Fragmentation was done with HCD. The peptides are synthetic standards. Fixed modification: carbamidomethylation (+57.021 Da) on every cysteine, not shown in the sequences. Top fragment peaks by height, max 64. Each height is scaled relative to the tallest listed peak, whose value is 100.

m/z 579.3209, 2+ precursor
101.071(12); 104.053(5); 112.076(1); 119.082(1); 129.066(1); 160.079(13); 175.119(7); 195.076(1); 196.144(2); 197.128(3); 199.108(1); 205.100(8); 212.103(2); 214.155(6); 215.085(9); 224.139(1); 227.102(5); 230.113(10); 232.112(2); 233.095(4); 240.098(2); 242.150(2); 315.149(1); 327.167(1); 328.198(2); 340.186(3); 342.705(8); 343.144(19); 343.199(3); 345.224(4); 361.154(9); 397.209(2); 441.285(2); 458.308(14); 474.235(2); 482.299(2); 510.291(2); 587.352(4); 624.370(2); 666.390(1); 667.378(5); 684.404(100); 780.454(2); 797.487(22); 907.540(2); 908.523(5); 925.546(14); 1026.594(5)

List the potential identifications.
#1 MTQLPELGLR | very high, 99%

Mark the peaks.
101.071 is immonium Q, 104.053 is immonium M, 175.119 is y1, 199.108 is int PE-CO, 205.100 is a2, 212.103 is int TQ-H2O, 214.155 is int QL-CO, 215.085 is b2-H2O, 227.102 is int PE, 230.113 is int TQ, 233.095 is b2, 242.150 is int QL, 328.198 is y3-NH3, 340.186 is int LPE, 342.705 is y6^2+, 343.144 is b3-H2O, 343.199 is int TQL, 345.224 is y3, 361.154 is b3, 397.209 is int PELG, 441.285 is y4-NH3, 458.308 is y4, 474.235 is b4, 510.291 is int PELGL, 587.352 is y5, 666.390 is y6-H2O, 667.378 is y6-NH3, 684.404 is y6, 780.454 is y7-NH3, 797.487 is y7, 907.540 is y8-H2O, 908.523 is y8-NH3, 925.546 is y8, 1026.594 is y9

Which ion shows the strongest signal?
The m/z 684.404 peak is y6, meaning the last 6 residues (PELGLR), charge 1+.